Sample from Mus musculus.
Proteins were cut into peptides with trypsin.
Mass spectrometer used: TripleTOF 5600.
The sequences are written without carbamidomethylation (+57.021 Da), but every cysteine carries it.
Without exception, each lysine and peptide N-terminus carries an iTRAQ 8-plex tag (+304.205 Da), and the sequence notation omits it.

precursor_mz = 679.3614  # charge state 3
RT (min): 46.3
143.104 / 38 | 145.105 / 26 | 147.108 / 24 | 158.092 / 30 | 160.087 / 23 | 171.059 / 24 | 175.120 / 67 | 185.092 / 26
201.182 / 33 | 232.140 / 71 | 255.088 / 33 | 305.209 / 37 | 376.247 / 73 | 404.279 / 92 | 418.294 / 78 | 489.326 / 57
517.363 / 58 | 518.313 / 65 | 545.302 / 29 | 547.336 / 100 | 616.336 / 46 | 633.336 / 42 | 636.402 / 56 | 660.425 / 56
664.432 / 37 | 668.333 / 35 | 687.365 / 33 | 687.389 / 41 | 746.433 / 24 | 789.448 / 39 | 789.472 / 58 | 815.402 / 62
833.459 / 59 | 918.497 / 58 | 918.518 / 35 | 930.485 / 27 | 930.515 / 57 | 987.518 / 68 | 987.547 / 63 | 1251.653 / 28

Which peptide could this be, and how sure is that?
IELEEMGPSLDLVMR (confident)

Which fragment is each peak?
y1-NH3 = 158.092; y1 = 175.120; b1 = 418.294; y4 = 518.313; b2 = 547.336; y5 = 633.336; b3 = 660.425; y6 = 746.433; b4 = 789.472; y7 = 833.459; b5 = 918.518; y8 = 930.515; y9 = 987.518

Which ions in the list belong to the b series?
b1, b2, b3, b4 and b5.